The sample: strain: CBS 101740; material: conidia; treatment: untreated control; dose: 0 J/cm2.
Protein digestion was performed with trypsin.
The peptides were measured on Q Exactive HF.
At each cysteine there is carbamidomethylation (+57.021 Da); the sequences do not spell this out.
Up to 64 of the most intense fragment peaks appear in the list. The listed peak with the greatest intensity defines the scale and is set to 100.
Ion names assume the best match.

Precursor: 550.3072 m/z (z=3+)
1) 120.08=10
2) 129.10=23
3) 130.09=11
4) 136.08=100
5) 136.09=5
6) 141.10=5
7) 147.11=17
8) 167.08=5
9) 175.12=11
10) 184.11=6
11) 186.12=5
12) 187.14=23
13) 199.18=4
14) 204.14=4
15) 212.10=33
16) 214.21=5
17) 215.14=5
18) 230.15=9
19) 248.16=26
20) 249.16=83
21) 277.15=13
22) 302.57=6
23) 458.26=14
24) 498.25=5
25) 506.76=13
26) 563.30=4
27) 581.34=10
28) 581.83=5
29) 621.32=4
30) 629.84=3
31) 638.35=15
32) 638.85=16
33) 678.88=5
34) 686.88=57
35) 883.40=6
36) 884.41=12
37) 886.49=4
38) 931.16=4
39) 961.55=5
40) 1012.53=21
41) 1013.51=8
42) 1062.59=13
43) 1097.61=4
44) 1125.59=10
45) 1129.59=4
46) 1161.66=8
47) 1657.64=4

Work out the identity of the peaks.
147.11 = y1 +K; 248.16 = y2 +T; 961.55 = y8; 1062.59 = y9 +T; 1161.66 = y10 +V; 581.34 = y10 2+; 638.35 = y11 2+ +N; 686.88 = y12 2+ +P; 277.15 = b2 +YI; 458.26 = b8 2+; 129.10 = y1-H2O; 130.09 = y1-NH3; 230.15 = y2-H2O; 629.84 = y11-NH3 2+; 249.16 = a2; 184.11 = internal-PN-CO; 187.14 = internal-IT-CO; 212.10 = internal-PN; 215.14 = internal-IT; 120.08 = F immonium; 136.08 = Y immonium; 638.85 = y11 2+ 13C

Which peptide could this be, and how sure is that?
{"YIPNVTARPFEITK": "99%"}